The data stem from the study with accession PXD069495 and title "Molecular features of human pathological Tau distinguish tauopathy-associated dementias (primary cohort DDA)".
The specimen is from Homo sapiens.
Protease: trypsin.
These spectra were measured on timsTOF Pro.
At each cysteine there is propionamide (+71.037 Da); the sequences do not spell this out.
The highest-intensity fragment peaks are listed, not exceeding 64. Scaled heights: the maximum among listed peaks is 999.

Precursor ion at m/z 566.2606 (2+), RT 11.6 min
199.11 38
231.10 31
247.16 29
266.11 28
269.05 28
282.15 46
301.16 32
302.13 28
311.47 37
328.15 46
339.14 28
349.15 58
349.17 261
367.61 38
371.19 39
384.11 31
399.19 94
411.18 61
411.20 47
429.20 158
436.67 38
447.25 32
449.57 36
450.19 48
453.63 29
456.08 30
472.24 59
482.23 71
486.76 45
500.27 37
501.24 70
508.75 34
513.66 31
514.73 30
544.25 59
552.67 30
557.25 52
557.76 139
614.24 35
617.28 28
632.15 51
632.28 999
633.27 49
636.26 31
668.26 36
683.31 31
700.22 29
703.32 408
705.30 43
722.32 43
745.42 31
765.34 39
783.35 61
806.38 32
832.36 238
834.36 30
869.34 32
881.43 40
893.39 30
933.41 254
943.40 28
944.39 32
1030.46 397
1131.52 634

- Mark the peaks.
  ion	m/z
y2 +CR	349.17
y5 +PAD	632.28
y6 +A	703.32
y7 +E	832.36
y8 +T	933.41
y9 +P	1030.46
b2 +TP	199.11
b4 +TE	429.20
b8	783.35
b3-H2O	282.15
b4-H2O	411.18
b5-H2O	482.23
b8-H2O	765.34
precursor-H2O²⁺	557.25
precursor	1131.52
internal-TEA	302.13
internal-PTE	328.15
internal-PTEA	399.19

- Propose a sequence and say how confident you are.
  TPTEAPADCR
Certainty: 99%
Lower-ranked matches: none

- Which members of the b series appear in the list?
  b2, b4 and b8.

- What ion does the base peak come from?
  The identity of the m/z 632.28 peak is y5: the last 5 residues (PADCR), charge 1+.

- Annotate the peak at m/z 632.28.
  Assignment for m/z 632.28: y5, i.e. the last 5 residues (PADCR), charge 1+.

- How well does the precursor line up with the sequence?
  Since the calculated m/z is 566.2586, the error works out to +3.6 ppm.